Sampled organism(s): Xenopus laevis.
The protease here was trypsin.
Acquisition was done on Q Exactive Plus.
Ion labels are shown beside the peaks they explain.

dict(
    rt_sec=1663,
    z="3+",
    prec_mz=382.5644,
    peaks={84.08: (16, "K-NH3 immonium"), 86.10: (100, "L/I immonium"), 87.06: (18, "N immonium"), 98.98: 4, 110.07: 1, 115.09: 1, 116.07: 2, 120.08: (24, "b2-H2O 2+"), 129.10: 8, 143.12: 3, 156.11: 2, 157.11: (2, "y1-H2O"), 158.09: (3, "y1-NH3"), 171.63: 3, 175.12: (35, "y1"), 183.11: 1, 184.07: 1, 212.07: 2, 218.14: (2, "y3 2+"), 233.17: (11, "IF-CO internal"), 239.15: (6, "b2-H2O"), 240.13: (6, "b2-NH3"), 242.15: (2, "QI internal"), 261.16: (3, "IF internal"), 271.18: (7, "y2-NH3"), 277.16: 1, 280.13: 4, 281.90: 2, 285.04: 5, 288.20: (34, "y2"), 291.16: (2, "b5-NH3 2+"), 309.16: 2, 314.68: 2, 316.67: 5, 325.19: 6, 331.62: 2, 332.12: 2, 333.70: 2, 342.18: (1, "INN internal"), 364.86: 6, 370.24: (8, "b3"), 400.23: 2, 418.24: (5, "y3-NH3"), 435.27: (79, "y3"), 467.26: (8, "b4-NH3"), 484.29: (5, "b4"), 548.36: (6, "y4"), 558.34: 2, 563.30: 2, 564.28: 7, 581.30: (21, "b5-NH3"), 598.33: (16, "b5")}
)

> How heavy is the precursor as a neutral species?
It is 1144.671 Da, since (m/z − 1.00728) × 3 gives that value.

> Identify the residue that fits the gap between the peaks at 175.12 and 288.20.
The peaks are 113.08 apart, matching leucine or isoleucine (L/I) with residue mass 113.08.

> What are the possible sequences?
{"KQINNIFLR": "99%"}

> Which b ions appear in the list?
b3, b4 and b5.